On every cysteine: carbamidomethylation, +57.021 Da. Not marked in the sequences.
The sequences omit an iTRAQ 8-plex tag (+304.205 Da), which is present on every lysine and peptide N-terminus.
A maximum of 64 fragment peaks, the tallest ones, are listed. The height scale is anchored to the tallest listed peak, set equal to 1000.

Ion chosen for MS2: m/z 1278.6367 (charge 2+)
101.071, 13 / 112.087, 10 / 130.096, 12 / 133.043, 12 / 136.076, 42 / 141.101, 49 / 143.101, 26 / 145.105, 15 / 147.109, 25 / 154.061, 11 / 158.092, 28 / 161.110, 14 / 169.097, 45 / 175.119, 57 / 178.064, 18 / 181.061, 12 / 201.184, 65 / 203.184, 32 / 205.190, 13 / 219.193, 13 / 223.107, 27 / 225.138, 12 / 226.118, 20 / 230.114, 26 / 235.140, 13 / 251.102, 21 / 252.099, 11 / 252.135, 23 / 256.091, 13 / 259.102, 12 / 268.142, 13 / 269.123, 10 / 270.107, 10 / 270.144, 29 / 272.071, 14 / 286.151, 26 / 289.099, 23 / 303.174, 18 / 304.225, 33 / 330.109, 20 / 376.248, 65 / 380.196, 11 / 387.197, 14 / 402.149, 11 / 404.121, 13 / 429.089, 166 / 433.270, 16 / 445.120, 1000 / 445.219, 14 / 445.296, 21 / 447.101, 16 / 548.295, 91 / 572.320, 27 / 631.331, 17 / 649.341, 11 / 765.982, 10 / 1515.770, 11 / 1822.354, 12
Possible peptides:
#1 AGDTVSYVICQDGSNLPATQR, strong
Calculated mass: 2555.2593 Da | Error: -0.2 ppm | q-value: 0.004 | Order not shown by the fragments: V5-L16, P17-T19
Assignments:
175.12  y1
303.17  y2
572.32  y5
376.25  b1
433.27  b2
548.30  b3
649.34  b4
158.09  y1-NH3
286.15  y2-NH3
387.20  y3-NH3
631.33  b4-H2O
101.07  immonium Q
112.09  immonium R-NH3
133.04  immonium C(cam)
136.08  immonium Y

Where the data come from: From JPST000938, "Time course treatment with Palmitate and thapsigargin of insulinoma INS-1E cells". Species: Rattus rattus. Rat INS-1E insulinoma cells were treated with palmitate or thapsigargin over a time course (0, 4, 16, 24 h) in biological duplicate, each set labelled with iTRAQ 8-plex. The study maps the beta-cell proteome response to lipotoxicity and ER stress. Recorded for this sample: material: INS-1E insulinoma cells; strain: INS-1E. The protease used was trypsin. The mass spectrometer used was LTQ Orbitrap Velos, with HCD as the fragmentation method.